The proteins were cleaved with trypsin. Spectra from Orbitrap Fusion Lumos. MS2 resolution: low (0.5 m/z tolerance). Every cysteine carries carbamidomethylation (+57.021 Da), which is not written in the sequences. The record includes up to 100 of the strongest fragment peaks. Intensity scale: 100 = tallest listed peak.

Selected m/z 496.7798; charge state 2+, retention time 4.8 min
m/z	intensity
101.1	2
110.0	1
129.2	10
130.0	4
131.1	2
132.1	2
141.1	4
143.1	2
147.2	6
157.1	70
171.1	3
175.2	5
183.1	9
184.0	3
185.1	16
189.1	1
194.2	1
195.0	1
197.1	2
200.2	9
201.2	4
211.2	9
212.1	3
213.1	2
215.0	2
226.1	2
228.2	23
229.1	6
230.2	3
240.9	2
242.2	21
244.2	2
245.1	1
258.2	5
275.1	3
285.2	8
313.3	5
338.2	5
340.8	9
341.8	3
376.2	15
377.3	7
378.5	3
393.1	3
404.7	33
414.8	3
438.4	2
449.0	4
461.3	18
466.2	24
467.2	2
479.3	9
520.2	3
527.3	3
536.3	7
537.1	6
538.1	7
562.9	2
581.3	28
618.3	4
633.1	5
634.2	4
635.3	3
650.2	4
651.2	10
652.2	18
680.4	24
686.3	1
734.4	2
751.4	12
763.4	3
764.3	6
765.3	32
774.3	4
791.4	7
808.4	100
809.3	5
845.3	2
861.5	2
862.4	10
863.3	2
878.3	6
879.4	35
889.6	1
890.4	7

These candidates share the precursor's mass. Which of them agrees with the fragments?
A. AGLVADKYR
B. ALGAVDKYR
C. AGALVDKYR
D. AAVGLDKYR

ALGAVDKYR, option B. Number of matched b and y ions: 12 for A, 15 for B, 11 for C and 10 for D.

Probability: 99%
Labelled peaks: 157.1 = a2, 175.2 = y1, 185.1 = b2, 242.2 = b3, 313.3 = b4, 338.2 = y2, 340.8 = y5^2+, 376.2 = y6^2+, 404.7 = y7^2+, 461.3 = y8^2+, 466.2 = y3, 467.2 = y3 isotope, 527.3 = b6, 581.3 = y4, 680.4 = y5, 734.4 = y6-17, 751.4 = y6, 791.4 = y7-17, 808.4 = y7, 809.3 = y7 isotope